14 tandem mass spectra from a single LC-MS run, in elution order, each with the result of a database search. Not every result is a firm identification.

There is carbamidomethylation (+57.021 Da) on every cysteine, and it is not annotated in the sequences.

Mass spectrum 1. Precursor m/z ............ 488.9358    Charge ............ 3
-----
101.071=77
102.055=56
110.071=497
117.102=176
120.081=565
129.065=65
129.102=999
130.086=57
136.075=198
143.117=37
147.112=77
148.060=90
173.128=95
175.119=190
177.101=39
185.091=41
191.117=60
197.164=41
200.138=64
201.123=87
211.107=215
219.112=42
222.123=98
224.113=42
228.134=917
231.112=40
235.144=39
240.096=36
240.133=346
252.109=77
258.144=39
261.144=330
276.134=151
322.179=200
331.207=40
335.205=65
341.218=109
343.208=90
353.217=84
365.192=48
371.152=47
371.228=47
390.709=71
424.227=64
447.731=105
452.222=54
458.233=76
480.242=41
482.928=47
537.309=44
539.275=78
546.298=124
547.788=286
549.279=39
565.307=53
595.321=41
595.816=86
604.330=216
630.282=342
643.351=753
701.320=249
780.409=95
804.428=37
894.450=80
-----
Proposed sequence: EKLSINHPSQGVR
How sure: near certain
PTMs: none
Calculated monoisotopic mass: 1463.7845 Da
Precursor error: +0.7 ppm
Cleavages seen: 8 of 12
Source protein: Spermatogenesis-associated protein 19, mitochondrial (SPATA19, Q7Z5L4)
Explained peaks: 101.071 (immonium Q) | 102.055 (a1) | 110.071 (immonium H) | 175.119 (y1) | 240.133 (b2-18) | 258.144 (b2) | 322.179 (y6(2+)) | 331.207 (y3) | 353.217 (b3-18) | 365.192 (internal INH) | 371.228 (b3) | 390.709 (y7(2+)) | 447.731 (y8(2+)) | 452.222 (internal SINH) | 482.928 (precursor-18(3+)) | 539.275 (y10-17(2+)) | 546.298 (y5) | 547.788 (y10(2+)) | 595.321 (y11-18(2+)) | 595.816 (y11-17(2+)) | 604.330 (y11(2+)) | 643.351 (y6) | 780.409 (y7) | 804.428 (b7-18) | 894.450 (y8)

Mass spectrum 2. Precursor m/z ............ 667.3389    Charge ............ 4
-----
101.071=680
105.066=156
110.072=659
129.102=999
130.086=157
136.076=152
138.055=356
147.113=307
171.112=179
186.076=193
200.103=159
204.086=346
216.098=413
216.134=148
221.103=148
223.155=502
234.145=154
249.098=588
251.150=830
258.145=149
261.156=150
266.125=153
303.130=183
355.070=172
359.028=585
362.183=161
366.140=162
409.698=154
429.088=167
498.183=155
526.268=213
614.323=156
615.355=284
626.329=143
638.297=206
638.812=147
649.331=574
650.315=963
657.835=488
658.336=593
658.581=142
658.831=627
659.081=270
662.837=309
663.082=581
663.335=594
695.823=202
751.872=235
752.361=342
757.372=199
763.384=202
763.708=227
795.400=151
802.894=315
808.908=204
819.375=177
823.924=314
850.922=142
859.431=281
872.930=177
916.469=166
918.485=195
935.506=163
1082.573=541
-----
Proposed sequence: QHLGGSQQLLNYKQEGRDHDKSK
How sure: very likely
PTMs: none
Calculated monoisotopic mass: 2665.3321 Da
Precursor error: -2.1 ppm
Cleavages seen: 7 of 22
Source protein: Semenogelin-2 (SEMG2, Q02383)
Explained peaks: 101.071 (a1) | 110.072 (immonium H) | 129.102 (y1-18) | 130.086 (y1-17) | 136.076 (immonium Y) | 147.113 (y1) | 216.134 (y2-18) | 234.145 (y2) | 249.098 (b2-17) | 266.125 (b2) | 362.183 (b3-17) | 409.698 (b8-18(2+)) | 614.323 (y5) | 662.837 (precursor-18(4+)) | 663.082 (precursor-17(4+)) | 663.335 (precursor-17(4+) M+1) | 763.384 (y20(3+)) | 802.894 (y13(2+)) | 819.375 (b8-17) | 850.922 (y14-17(2+)) | 859.431 (y14(2+))

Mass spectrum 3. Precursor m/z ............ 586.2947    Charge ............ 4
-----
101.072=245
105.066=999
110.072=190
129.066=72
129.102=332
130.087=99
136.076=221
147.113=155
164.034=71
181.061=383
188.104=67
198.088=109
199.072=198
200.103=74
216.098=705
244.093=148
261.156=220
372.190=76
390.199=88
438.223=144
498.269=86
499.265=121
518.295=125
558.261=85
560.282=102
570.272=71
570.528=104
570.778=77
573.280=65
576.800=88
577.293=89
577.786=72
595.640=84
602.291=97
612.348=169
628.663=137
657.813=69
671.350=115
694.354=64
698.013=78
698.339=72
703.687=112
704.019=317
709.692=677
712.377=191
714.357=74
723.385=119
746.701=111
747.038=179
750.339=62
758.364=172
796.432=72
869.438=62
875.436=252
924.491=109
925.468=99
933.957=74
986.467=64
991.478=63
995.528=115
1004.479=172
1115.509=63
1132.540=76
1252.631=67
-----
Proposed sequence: SQN[+0.9840]QVRIPSQAQEYGHKENK
How sure: toss-up
Competing matches: SQNQ[+0.9840]VRIPSQAQEYGHKENK, toss-up
Localization is not certain.
Source protein: Semenogelin-2 (SEMG2, Q02383)
Explained peaks, taking the likeliest candidate: 101.072 (immonium Q) | 110.072 (immonium H) | 129.102 (y1-18) | 130.087 (y1-17) | 136.076 (immonium Y) | 147.113 (y1) | 188.104 (a2) | 198.088 (b2-18) | 199.072 (b2-17) | 200.103 (internal QA) | 216.098 (b2) | 244.093 (internal QN[+0.9840]) | 261.156 (y2) | 372.190 (y3-18) | 390.199 (y3) | 438.223 (y7(2+)) | 499.265 (internal N[+0.9840]QVR) | 518.295 (y4) | 595.640 (y15(3+)) | 602.291 (y10(2+)) | 628.663 (y16(3+)) | 657.813 (y11-17(2+)) | 671.350 (y17(3+)) | 709.692 (y18(3+)) | 712.377 (y6) | 714.357 (b6) | 758.364 (y13(2+)) | 875.436 (y7) | 924.491 (b8) | 986.467 (y8-18) | 1004.479 (y8) | 1115.509 (y9-17) | 1132.540 (y9)

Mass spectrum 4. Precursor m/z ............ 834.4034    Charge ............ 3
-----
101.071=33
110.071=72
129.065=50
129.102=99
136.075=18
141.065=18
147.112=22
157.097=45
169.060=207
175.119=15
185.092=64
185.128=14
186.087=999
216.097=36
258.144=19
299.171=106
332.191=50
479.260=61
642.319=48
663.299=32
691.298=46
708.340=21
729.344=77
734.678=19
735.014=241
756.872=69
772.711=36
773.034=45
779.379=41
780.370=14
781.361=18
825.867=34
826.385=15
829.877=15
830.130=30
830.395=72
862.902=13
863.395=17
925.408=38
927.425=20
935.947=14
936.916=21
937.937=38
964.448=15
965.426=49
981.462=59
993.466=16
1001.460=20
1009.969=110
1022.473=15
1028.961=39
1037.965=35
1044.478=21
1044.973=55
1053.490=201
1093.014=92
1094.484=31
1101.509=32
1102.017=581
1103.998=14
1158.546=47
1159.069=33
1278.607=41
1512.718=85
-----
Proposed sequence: GQLPSGSSQFPHGQKGQ[+0.9840]HYFGQK
How sure: toss-up
Competing matches: GQLPSGSSQFPHGQ[+0.9840]KGQHYFGQK, toss-up
Localization is not certain.
Source protein: Semenogelin-2 (SEMG2, Q02383)
Explained peaks, taking the likeliest candidate: 101.071 (immonium Q) | 110.071 (immonium H) | 129.102 (y1-18) | 136.075 (immonium Y) | 147.112 (y1) | 157.097 (internal PS-28) | 169.060 (b2-17) | 185.092 (internal PS) | 186.087 (b2) | 216.097 (internal SQ) | 258.144 (y2-17) | 299.171 (b3) | 332.191 (y3) | 479.260 (y4) | 642.319 (y5) | 708.340 (y12(2+)) | 735.014 (y20(3+)) | 756.872 (y13(2+)) | 772.711 (y21(3+)) | 779.379 (y6) | 830.395 (y14(2+)) | 937.937 (y16(2+)) | 965.426 (y8) | 981.462 (y17(2+)) | 1001.460 (y18-17(2+)) | 1009.969 (y18(2+)) | 1044.478 (y19-18(2+)) | 1044.973 (y19-17(2+)) | 1053.490 (y19(2+)) | 1093.014 (y20-18(2+)) | 1102.017 (y20(2+)) | 1158.546 (y21(2+)) | 1278.607 (y11) | 1512.718 (y13)

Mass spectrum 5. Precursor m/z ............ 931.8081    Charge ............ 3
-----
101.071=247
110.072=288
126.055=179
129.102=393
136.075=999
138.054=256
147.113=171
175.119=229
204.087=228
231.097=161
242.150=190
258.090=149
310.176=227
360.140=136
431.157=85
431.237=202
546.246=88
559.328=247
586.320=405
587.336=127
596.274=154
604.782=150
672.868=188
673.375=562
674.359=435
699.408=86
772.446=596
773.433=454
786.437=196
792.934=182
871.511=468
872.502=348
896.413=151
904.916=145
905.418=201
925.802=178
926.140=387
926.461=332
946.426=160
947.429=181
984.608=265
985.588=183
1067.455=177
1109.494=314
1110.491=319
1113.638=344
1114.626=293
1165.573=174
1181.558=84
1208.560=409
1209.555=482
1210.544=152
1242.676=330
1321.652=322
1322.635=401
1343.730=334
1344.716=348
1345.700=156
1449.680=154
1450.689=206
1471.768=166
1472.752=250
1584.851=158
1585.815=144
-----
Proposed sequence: GRTQ[+0.9840]GGSQSSYVLQTEELVVNKQQR
How sure: toss-up
Competing matches: GRTQGGSQ[+0.9840]SSYVLQTEELVVNKQQR, long shot; GRTQGGSQSSYVLQ[+0.9840]TEELVVNKQQR, long shot
Localization is not certain.
Source protein: Semenogelin-2 (SEMG2, Q02383)
Explained peaks, taking the likeliest candidate: 101.071 (immonium Q) | 136.075 (immonium Y) | 175.119 (y1) | 231.097 (internal TQ[+0.9840]) | 242.150 (internal LQ) | 360.140 (internal TEE) | 431.237 (y3) | 559.328 (y4) | 596.274 (b12-18(2+)) | 673.375 (y5) | 772.446 (y6) | 792.934 (y13(2+)) | 871.511 (y7) | 896.413 (b17-18(2+)) | 905.418 (b17(2+)) | 925.802 (precursor-18(3+)) | 926.140 (precursor-17(3+)) | 947.429 (b10) | 984.608 (y8) | 1110.491 (b11) | 1113.638 (y9) | 1181.558 (a12) | 1209.555 (b12) | 1242.676 (y10) | 1322.635 (b13) | 1343.730 (y11) | 1450.689 (b14) | 1471.768 (y12) | 1584.851 (y13)

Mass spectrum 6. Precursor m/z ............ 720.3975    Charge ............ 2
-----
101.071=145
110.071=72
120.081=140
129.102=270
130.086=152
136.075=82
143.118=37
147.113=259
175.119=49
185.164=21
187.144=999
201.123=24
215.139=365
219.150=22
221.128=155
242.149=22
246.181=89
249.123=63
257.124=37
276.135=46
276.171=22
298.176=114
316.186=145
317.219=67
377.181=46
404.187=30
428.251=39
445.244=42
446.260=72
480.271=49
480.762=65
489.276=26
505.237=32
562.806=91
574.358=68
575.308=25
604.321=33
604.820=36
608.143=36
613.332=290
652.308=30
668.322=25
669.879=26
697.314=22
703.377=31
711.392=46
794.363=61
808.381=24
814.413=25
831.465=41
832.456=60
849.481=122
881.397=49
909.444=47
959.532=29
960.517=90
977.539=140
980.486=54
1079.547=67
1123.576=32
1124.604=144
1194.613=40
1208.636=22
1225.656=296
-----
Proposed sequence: TITFQQFKEAVK
How sure: near certain
PTMs: none
Calculated monoisotopic mass: 1438.7820 Da
Precursor error: -1.1 ppm
Cleavages seen: 10 of 11
Source protein: Tubulin polymerization-promoting protein family member 2 (TPPP2, P59282)
Explained peaks: 101.071 (immonium Q) | 120.081 (immonium F) | 129.102 (y1-18) | 130.086 (y1-17) | 147.113 (y1) | 187.144 (a2) | 215.139 (b2) | 221.128 (internal TF-28) | 246.181 (y2) | 249.123 (internal TF) | 257.124 (internal QQ) | 276.135 (internal FQ) | 276.171 (internal FK) | 298.176 (b3-18) | 316.186 (b3) | 317.219 (y3) | 377.181 (internal TFQ) | 428.251 (y4-18) | 445.244 (b4-18) | 446.260 (y4) | 480.271 (y8-18(2+)) | 480.762 (y8-17(2+)) | 489.276 (y8(2+)) | 505.237 (internal TFQQ) | 562.806 (y9(2+)) | 574.358 (y5) | 604.321 (y10-18(2+)) | 604.820 (y10-17(2+)) | 613.332 (y10(2+)) | 669.879 (y11(2+)) | 711.392 (precursor-18(2+)) | 831.465 (y7-18) | 832.456 (y7-17) | 849.481 (y7) | 959.532 (y8-18) | 960.517 (y8-17) | 977.539 (y8) | 1123.576 (b9) | 1124.604 (y9) | 1194.613 (b10) | 1208.636 (y10-17) | 1225.656 (y10)

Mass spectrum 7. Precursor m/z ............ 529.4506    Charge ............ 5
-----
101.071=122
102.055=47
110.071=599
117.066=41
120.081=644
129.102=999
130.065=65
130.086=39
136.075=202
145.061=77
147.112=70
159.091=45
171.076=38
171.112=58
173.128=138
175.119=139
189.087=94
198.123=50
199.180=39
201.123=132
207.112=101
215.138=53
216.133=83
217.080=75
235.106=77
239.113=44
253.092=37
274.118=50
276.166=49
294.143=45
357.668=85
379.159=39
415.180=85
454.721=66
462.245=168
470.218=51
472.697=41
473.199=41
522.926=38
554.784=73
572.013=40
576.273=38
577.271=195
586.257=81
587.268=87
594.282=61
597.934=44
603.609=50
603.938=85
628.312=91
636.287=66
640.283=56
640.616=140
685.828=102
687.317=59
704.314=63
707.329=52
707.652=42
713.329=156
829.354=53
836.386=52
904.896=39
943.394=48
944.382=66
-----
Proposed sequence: SKGSFSIQHTYHVDINDHDWTR
How sure: near certain
PTMs: none
Calculated monoisotopic mass: 2642.2262 Da
Precursor error: -3.6 ppm
Cleavages seen: 13 of 21
Source protein: Semenogelin-2 (SEMG2, Q02383)
Explained peaks: 101.071 (immonium Q) | 110.071 (immonium H) | 117.066 (internal GS-28) | 120.081 (immonium F) | 136.075 (immonium Y) | 145.061 (internal GS) | 159.091 (immonium W) | 173.128 (internal SI-28) | 175.119 (y1) | 198.123 (b2-18) | 201.123 (internal SI) | 207.112 (internal SF-28) | 216.133 (b2) | 235.106 (internal SF) | 239.113 (internal HT) | 253.092 (internal DH) | 276.166 (y2) | 357.668 (y5(2+)) | 379.159 (internal GSFS) | 415.180 (y6(2+)) | 462.245 (y3) | 576.273 (b6-18) | 577.271 (y4) | 586.257 (y9(2+)) | 594.282 (b6) | 603.609 (y14(3+)) | 603.938 (y14(3+) M+1) | 704.314 (y11(2+)) | 829.354 (y6) | 836.386 (y13(2+)) | 904.896 (y14(2+)) | 943.394 (y7)

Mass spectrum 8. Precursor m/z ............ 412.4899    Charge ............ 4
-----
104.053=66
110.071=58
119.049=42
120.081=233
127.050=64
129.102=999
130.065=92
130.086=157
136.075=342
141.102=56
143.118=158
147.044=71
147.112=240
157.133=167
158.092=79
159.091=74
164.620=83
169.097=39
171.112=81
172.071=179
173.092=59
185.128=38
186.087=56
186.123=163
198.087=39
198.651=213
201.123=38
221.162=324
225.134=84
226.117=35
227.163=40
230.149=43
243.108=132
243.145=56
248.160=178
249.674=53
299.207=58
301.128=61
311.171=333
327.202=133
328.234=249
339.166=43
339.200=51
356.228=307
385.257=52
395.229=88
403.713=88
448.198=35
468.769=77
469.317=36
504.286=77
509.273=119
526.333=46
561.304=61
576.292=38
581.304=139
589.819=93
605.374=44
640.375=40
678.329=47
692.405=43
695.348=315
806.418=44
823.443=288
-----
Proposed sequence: GKGILGNAIKWNFTK
How sure: near certain
PTMs: none
Calculated monoisotopic mass: 1645.9304 Da
Precursor error: +0.1 ppm
Cleavages seen: 13 of 14
Source protein: Phospholipid hydroperoxide glutathione peroxidase GPX4 (GPX4, P36969)
Explained peaks: 120.081 (immonium F) | 129.102 (y1-18) | 130.086 (y1-17) | 143.118 (internal GI-28) | 147.112 (y1) | 157.133 (internal AI-28) | 158.092 (internal NA-28) | 159.091 (immonium W) | 169.097 (b2-17) | 171.112 (internal GI) | 172.071 (internal GN) | 185.128 (internal AI) | 186.087 (internal NA) | 186.123 (b2) | 225.134 (b3-18) | 226.117 (b3-17) | 230.149 (y2-18) | 243.108 (internal GNA) | 243.145 (b3) | 248.160 (y2) | 299.207 (internal KGI) | 301.128 (internal WN) | 328.234 (a4) | 339.200 (b4-17) | 356.228 (b4) | 395.229 (y3) | 403.713 (y6-17(2+)) | 448.198 (internal WNF) | 468.769 (y7(2+)) | 469.317 (b5) | 504.286 (y8(2+)) | 509.273 (y4) | 526.333 (b6) | 561.304 (y9(2+)) | 576.292 (internal KWNF) | 581.304 (y10-17(2+)) | 589.819 (y10(2+)) | 640.375 (b7) | 678.329 (y5-17) | 695.348 (y5) | 806.418 (y6-17) | 823.443 (y6)

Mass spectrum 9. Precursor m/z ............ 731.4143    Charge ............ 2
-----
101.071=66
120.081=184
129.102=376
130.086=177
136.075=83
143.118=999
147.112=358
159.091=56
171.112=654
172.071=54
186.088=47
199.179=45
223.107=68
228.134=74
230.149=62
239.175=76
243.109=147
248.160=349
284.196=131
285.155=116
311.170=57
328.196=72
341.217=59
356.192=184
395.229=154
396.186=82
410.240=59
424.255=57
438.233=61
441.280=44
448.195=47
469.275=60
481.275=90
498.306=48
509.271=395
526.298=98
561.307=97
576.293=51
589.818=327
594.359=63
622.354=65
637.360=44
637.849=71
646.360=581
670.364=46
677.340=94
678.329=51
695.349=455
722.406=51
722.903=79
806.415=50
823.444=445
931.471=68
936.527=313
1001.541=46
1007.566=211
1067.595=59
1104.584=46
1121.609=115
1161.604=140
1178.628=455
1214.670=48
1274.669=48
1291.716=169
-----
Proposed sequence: GILGNAIKWNFTK
How sure: near certain
PTMs: none
Calculated monoisotopic mass: 1460.8140 Da
Precursor error: +0.0 ppm
Cleavages seen: 11 of 12
Source protein: Phospholipid hydroperoxide glutathione peroxidase GPX4 (GPX4, P36969)
Explained peaks: 120.081 (immonium F) | 129.102 (y1-18) | 130.086 (y1-17) | 143.118 (a2) | 147.112 (y1) | 159.091 (immonium W) | 171.112 (b2) | 172.071 (internal GN) | 186.088 (internal NA) | 230.149 (y2-18) | 243.109 (internal GNA) | 248.160 (y2) | 284.196 (b3) | 285.155 (internal LGN) | 341.217 (b4) | 356.192 (internal LGNA) | 395.229 (y3) | 438.233 (b5-17) | 448.195 (internal WNF) | 498.306 (a6) | 509.271 (y4) | 526.298 (b6) | 561.307 (y9(2+)) | 576.293 (internal KWNF) | 589.818 (y10(2+)) | 622.354 (b7-17) | 637.360 (y11-18(2+)) | 637.849 (y11-17(2+)) | 646.360 (y11(2+)) | 677.340 (y5-18) | 678.329 (y5-17) | 695.349 (y5) | 722.406 (precursor-18(2+)) | 722.903 (precursor-17(2+)) | 806.415 (y6-17) | 823.444 (y6) | 936.527 (y7) | 1007.566 (y8) | 1067.595 (b10) | 1104.584 (y9-17) | 1121.609 (y9) | 1161.604 (y10-17) | 1178.628 (y10) | 1214.670 (b11) | 1291.716 (y11)

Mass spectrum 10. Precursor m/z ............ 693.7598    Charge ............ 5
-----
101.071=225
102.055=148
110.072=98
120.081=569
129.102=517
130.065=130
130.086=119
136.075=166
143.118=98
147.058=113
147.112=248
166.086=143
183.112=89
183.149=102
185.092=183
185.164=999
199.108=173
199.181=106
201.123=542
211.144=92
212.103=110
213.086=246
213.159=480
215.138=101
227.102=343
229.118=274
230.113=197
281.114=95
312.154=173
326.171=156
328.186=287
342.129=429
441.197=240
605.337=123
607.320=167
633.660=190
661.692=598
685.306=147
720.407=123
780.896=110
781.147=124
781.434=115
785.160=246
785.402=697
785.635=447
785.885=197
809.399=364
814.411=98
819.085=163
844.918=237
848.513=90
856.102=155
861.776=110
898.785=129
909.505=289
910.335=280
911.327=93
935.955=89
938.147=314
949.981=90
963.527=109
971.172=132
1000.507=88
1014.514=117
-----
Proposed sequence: VLDPEVTQQTIELKEECKDFVDKIGQFQK
How sure: near certain
PTMs: only the fixed ones
Calculated monoisotopic mass: 3463.7545 Da
Precursor error: +2.3 ppm
Cleavages seen: 14 of 28
Source protein: Intraflagellar transport protein 20 homolog (IFT20, Q8IY31)
Explained peaks: 101.071 (immonium Q) | 102.055 (immonium E) | 120.081 (immonium F) | 129.102 (y1-18) | 130.086 (y1-17) | 147.112 (y1) | 185.164 (a2) | 213.159 (b2) | 326.171 (internal LDP) | 328.186 (b3) | 342.129 (internal DPE) | 441.197 (internal DPEV) | 605.337 (y10(2+)) | 607.320 (y5) | 720.407 (y6) | 785.402 (y19(3+)) | 819.085 (y20(3+)) | 848.513 (y7) | 861.776 (y21(3+)) | 935.955 (y15(2+)) | 938.147 (y23(3+)) | 963.527 (y8) | 971.172 (y24(3+))

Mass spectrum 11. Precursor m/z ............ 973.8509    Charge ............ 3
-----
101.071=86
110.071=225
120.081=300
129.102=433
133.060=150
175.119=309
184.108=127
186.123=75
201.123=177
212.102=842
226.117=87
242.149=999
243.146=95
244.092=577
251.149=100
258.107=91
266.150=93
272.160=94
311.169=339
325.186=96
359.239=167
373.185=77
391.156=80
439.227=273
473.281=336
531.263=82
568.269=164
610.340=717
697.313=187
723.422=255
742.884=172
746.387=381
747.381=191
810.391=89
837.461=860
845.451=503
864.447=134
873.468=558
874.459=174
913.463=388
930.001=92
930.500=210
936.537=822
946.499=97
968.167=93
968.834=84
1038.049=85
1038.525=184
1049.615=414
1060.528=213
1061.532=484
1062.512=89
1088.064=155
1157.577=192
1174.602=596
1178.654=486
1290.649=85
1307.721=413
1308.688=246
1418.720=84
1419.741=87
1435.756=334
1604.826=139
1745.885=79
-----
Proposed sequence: DQFNKLVTDLPNVQEEIVNIHNALR
How sure: near certain
PTMs: none
Calculated monoisotopic mass: 2918.5250 Da
Precursor error: +2.0 ppm
Cleavages seen: 18 of 24
Source protein: Cysteine-rich secretory protein 1 (CRISP1, P54107)
Explained peaks: 101.071 (immonium Q) | 110.071 (immonium H) | 120.081 (immonium F) | 175.119 (y1) | 184.108 (internal PN-28) | 201.123 (internal VT) | 212.102 (internal PN) | 243.146 (internal NK) | 244.092 (b2) | 251.149 (internal IH) | 258.107 (internal QE) | 311.169 (internal PNV) | 325.186 (internal LPN) | 359.239 (y3) | 391.156 (b3) | 439.227 (internal PNVQ) | 473.281 (y4) | 531.263 (b9(2+)) | 568.269 (internal PNVQE) | 610.340 (y5) | 697.313 (internal PNVQEE) | 723.422 (y6) | 742.884 (b13(2+)) | 746.387 (b6) | 837.461 (y7) | 845.451 (b7) | 864.447 (y15-18(2+)) | 873.468 (y15(2+)) | 930.001 (y16(2+)) | 936.537 (y8) | 946.499 (b8) | 968.167 (precursor-17(3+)) | 1038.049 (y18(2+)) | 1049.615 (y9) | 1061.532 (b9) | 1157.577 (b10-17) | 1174.602 (b10) | 1178.654 (y10) | 1307.721 (y11) | 1418.720 (y12-17) | 1435.756 (y12)

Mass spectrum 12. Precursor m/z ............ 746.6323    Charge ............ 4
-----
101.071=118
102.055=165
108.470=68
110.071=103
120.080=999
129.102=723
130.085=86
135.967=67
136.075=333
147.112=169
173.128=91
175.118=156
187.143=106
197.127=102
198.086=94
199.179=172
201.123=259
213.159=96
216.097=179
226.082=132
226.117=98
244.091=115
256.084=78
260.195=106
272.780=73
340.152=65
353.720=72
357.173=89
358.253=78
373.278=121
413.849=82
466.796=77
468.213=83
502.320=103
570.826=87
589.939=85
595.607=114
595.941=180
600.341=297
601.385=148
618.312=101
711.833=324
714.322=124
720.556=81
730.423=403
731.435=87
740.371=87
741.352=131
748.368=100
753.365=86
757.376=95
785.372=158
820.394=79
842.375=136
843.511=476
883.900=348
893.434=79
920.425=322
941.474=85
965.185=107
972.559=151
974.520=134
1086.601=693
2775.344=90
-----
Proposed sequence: KNQN[+0.9840]ASLYKDCVFNTLNELEVELLK
How sure: toss-up
Competing matches: KNQ[+0.9840]NASLYKDCVFNTLNELEVELLK, long shot; KN[+0.9840]QNASLYKDCVFNTLNELEVELLK, long shot
Localization is not certain.
Source protein: Protein FAM209B (FAM209B, Q5JX69)
Explained peaks, taking the likeliest candidate: 101.071 (immonium Q) | 102.055 (immonium E) | 120.080 (immonium F) | 129.102 (y1-18) | 130.085 (y1-17) | 136.075 (immonium Y) | 147.112 (y1) | 173.128 (internal SL-28) | 187.143 (y3(2+)) | 198.086 (internal NT-18) | 201.123 (internal SL) | 216.097 (internal NT) | 226.117 (b2-17) | 244.091 (internal QN[+0.9840]) | 260.195 (y2) | 357.173 (internal LNE) | 373.278 (y3) | 468.213 (b4-18) | 502.320 (y4) | 595.607 (b15(3+)) | 595.941 (b15(3+) M+1) | 600.341 (y10(2+)) | 601.385 (y5) | 711.833 (b12(2+)) | 714.322 (b18(3+)) | 730.423 (y6) | 757.376 (b7) | 785.372 (b13(2+)) | 842.375 (b14(2+)) | 843.511 (y7) | 883.900 (b15-18(2+)) | 920.425 (b8) | 972.559 (y8) | 1086.601 (y9)

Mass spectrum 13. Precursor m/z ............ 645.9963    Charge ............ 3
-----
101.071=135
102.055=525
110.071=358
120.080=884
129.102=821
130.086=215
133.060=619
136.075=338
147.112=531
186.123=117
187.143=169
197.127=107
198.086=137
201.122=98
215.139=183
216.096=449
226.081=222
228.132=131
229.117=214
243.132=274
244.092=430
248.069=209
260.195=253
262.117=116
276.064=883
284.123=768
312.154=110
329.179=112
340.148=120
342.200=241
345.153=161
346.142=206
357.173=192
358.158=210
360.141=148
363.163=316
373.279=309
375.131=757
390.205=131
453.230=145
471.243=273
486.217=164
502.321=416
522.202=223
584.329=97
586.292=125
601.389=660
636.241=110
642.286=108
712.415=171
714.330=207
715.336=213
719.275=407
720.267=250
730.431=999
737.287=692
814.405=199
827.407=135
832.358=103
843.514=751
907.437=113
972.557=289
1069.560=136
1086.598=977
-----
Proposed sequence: DCVFNTLNELEVELLK
How sure: near certain
PTMs: only the fixed ones
Calculated monoisotopic mass: 1934.9659 Da
Precursor error: +0.6 ppm
Cleavages seen: 14 of 15
Source protein: Protein FAM209B (FAM209B, Q5JX69)
Explained peaks: 102.055 (immonium E) | 120.080 (immonium F) | 129.102 (y1-18) | 130.086 (y1-17) | 147.112 (y1) | 187.143 (y3(2+)) | 197.127 (internal TL-18) | 198.086 (internal NT-18) | 201.122 (internal EV-28) | 215.139 (internal TL) | 216.096 (internal NT) | 226.081 (internal NE-18) | 228.132 (internal LN) | 229.117 (internal EV) | 243.132 (internal EL) | 244.092 (internal NE) | 248.069 (a2) | 260.195 (y2) | 262.117 (internal FN) | 276.064 (b2) | 329.179 (internal NTL) | 340.148 (internal EVE-18) | 342.200 (internal LEV) | 345.153 (internal FNT-18) | 357.173 (internal LNE) | 358.158 (internal EVE) | 363.163 (internal FNT) | 373.279 (y3) | 375.131 (b3) | 471.243 (internal ELEV) | 486.217 (internal NELE) | 502.321 (y4) | 522.202 (b4) | 601.389 (y5) | 636.241 (b5) | 712.415 (y6-18) | 719.275 (b6-18) | 720.267 (b6-17) | 730.431 (y6) | 737.287 (b6) | 832.358 (b7-18) | 843.514 (y7) | 972.557 (y8) | 1086.598 (y9)

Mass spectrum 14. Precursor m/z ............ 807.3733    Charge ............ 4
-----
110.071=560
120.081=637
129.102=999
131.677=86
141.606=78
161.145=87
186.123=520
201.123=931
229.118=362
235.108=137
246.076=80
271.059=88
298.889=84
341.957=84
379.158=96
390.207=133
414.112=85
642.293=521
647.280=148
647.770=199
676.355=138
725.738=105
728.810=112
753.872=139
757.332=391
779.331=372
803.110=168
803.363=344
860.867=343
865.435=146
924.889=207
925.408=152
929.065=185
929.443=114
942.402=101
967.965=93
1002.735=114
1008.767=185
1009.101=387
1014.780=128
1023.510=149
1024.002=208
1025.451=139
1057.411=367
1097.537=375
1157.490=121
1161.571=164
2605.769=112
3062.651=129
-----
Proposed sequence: GKQQTESKGSFSIQYTYHVDANDHDQSR
How sure: very likely
PTMs: none
Calculated monoisotopic mass: 3225.4711 Da
Precursor error: -2.2 ppm
Cleavages seen: 12 of 27
Source protein: Semenogelin-1 (SEMG1, P04279)
Explained peaks: 110.071 (immonium H) | 120.081 (immonium F) | 186.123 (b2) | 201.123 (internal SI) | 235.108 (internal SF) | 379.158 (y6(2+)) | 390.207 (y3) | 642.293 (y5) | 647.280 (y11(2+)) | 728.810 (y12(2+)) | 753.872 (b14(2+)) | 757.332 (y6) | 779.331 (y13(2+)) | 803.110 (precursor-17(4+)) | 803.363 (precursor-17(4+) M+1) | 860.867 (y14(2+)) | 924.889 (y15(2+)) | 929.065 (y24(3+)) | 942.402 (y8) | 1057.411 (y9)

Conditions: The sample originates from Homo sapiens. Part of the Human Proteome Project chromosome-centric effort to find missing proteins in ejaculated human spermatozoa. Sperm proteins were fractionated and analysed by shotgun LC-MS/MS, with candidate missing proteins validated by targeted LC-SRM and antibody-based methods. Recorded for this sample: material: ejaculated spermatozoa. Protease for the digest: trypsin. Peptide fragmentation: HCD.